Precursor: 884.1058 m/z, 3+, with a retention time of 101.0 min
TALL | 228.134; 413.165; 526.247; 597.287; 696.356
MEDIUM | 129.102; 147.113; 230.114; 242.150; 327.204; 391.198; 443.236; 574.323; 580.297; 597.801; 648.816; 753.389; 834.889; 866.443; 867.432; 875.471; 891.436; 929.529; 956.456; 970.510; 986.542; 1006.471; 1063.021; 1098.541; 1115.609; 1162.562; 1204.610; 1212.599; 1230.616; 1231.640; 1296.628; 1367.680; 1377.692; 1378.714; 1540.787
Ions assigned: 443.236 [y4+]; 580.297 [y5+ +H]; 1296.628 [y11+]; 648.816 [y11++]; 1367.680 [y12+ +A]; 834.889 [y15++ +GED]; 891.436 [y16++ +L]; 1006.471 [y18++ +TE]; 1063.021 [y19++ +L]; 1098.541 [y20++ +A]; 1162.562 [y22++ +GA]; 228.134 [b2+ +IN]; 327.204 [b3+ +V]; 413.165 [int. EDAP]
ID: INVGAALTELGEDAPEDYIVHGPNR, highly likely
PTMs: none
Chemical formula: C115H180N32O40
Precursor mass error: -3.0 ppm
Share of listed intensity explained: 37%
Bonds covered: 11 of 24
Protein match: Cell shape-determining protein MreB (mreB, A0A139KVH6)
Residues: 213-237
Organism: Bacteroides intestinalis
Neutral mass: 2649.296 Da
Order not shown by the fragments: I1-N2, G4-A5, T8-E9, G11-D13, P15-V20, G22-R25
Probably mixed in: INYFDDAELIAEQVK/2 at m/z 884.45, with 147.113 [y1+]; 391.198 [b3+]; 574.323 [y5+]; 929.529 [y8+]; 1377.692 [y12+]

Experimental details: Protease used: trypsin. Run on Orbitrap Exploris 480, fragmented with HCD.